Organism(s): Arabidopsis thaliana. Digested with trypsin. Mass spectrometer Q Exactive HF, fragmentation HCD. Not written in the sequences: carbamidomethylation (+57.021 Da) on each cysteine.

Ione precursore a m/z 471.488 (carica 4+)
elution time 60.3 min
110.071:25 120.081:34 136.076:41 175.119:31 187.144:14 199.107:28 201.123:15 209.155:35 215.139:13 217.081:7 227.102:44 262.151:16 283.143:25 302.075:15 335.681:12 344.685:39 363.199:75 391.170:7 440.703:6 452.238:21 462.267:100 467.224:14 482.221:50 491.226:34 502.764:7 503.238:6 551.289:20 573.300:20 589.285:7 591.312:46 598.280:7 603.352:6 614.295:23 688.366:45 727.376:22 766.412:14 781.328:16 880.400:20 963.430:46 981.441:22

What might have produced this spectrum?
DLHHYDVTITPEVTSR
Posterior probability: 99%
Alternative assignments: none in contention

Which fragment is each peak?
175.119 y1 | 262.151 y2 | 363.199 y3 | 462.267 y4 | 591.312 y5 | 688.366 y6 | 344.685 y6(2+) | 503.238 b4 | 781.328 b6 | 391.170 b6(2+) | 880.400 b7 | 440.703 b7(2+) | 981.441 b8 | 491.226 b8(2+) | 573.300 y5-18 | 335.681 y6-18(2+) | 963.430 b8-18 | 482.221 b8-18(2+) | 589.285 b10-18(2+) | 201.123 a2 | 467.224 prec-17(4+) | 187.144 int TI-28 | 199.107 int TP | 215.139 int TI | 227.102 int PE | 110.071 imm(H) | 136.076 imm(Y)

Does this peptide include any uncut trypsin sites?
None.

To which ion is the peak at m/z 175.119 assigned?
The signal at m/z 175.119 is annotated y1: the last residue (R), charge 1+.

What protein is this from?
Protein argonaute 1 (AGO1, O04379), residues 207 to 222 (not unique: other genes encoding it, 2).